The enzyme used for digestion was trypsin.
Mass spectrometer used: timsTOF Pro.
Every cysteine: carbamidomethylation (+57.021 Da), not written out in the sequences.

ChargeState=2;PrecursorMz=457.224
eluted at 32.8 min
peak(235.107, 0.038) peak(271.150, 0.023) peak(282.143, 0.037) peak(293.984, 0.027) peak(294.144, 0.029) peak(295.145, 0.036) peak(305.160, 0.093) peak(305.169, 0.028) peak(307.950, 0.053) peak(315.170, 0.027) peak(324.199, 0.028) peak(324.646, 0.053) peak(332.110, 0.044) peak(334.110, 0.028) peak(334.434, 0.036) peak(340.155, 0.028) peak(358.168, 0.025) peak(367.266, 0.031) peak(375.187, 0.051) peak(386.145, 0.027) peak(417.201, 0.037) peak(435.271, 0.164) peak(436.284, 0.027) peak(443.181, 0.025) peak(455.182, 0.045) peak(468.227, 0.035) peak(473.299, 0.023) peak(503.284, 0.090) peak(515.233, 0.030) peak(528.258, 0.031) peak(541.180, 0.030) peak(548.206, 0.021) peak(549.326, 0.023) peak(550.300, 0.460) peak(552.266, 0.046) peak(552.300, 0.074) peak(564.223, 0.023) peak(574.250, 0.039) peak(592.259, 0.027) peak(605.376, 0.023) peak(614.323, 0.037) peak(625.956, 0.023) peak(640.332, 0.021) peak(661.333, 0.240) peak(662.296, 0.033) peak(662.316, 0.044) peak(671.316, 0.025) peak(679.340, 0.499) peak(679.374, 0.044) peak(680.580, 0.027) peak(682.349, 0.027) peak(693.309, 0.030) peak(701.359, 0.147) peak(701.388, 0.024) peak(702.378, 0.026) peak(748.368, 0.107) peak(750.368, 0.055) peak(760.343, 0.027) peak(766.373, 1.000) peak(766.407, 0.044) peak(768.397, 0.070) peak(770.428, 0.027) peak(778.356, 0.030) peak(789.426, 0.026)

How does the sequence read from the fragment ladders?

Precursor m/z = 457.224, charge = 2+, neutral mass = 912.433 Da.

y ladder, starting at 19.018 for water plus a proton, read from the C-terminus:
y 435.271: +416.253 = a stretch that the mass alone does not identify
y 550.300: +115.029 = D
y 679.340: +129.040 = E
y 766.373: +87.033 = S
From the final y ion to the whole peptide (MH+): 147.07 = F

Reading from the N-terminal end, the b series starts at a proton (1.007):
b2 235.107: +234.100 = a gap, perhaps A + Y, or F + S, or H + P
b 592.259: +357.152 = a stretch that the mass alone does not identify
Remaining mass between the last b ion and MH+ - H2O: 303.17 = a gap, perhaps F + R

The complement of y 435.271 lies 113.08 from b 592.259: L/I

From these steps alone: FSEDL[303.17]. Leu and Ile weigh the same, so both are written L.

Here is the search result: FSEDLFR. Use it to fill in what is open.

FR weighs 303.170, for the gap of 303.17.
Peptide mass: 912.434 Da (calculated).

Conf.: 99%
What each peak is: 435.271 (y3+) | 550.300 (y4+) | 679.340 (y5+) | 766.373 (y6+) | 235.107 (b2+) | 592.259 (b5+) | 305.160 (y2-NH3+) | 661.333 (y5-H2O+) | 662.316 (y5-NH3+) | 748.368 (y6-H2O+) | 574.250 (b5-H2O+) | 332.110 (internal-SED)